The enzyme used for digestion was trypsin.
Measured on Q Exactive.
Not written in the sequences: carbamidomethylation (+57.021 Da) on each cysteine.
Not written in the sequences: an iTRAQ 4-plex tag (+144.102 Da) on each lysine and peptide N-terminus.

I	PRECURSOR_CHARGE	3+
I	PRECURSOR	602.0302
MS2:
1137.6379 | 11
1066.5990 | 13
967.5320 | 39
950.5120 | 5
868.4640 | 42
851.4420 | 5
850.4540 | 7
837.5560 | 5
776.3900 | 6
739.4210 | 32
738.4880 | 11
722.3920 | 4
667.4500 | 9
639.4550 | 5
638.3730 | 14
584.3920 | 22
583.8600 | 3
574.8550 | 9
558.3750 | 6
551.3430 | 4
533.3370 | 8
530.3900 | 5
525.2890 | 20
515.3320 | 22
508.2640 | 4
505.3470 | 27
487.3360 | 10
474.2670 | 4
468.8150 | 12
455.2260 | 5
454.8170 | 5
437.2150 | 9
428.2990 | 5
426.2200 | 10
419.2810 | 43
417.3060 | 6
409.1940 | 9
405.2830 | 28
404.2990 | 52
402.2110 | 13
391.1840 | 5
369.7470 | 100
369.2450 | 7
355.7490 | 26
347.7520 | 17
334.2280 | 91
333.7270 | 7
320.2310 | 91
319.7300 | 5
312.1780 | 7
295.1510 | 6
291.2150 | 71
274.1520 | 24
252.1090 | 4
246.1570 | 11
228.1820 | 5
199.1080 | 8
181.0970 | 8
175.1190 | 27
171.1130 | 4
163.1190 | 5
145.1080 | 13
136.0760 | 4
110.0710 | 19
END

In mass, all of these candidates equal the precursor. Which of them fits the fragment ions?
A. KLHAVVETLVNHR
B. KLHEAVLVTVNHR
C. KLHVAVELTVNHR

Option A: KLHAVVETLVNHR. b and y ions with a match: 21 for A, 9 for B and 16 for C.

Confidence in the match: almost certain, 99%
Fragment matches:
369.75  b4²⁺
334.23  b3²⁺
419.28  b5²⁺
868.46  y7
967.53  y8
739.42  y6
175.12  y1
525.29  y4
110.07  imm(H)
638.37  y5
145.11  cleaved tag
1066.60  y9
468.82  b6²⁺
738.49  b4
1137.64  y10
426.22  y3
409.19  y3-NH3
667.45  b3
574.86  b8-H2O²⁺
533.34  b7²⁺
312.18  y2
850.45  y7-H2O
417.31  b1
295.15  y2-NH3
851.44  y7-NH3
530.39  b2
950.51  y8-NH3
837.56  b5
639.46  a3
252.11  int. NH
722.39  y6-NH3
508.26  y4-NH3
171.11  int. AV
583.86  b8²⁺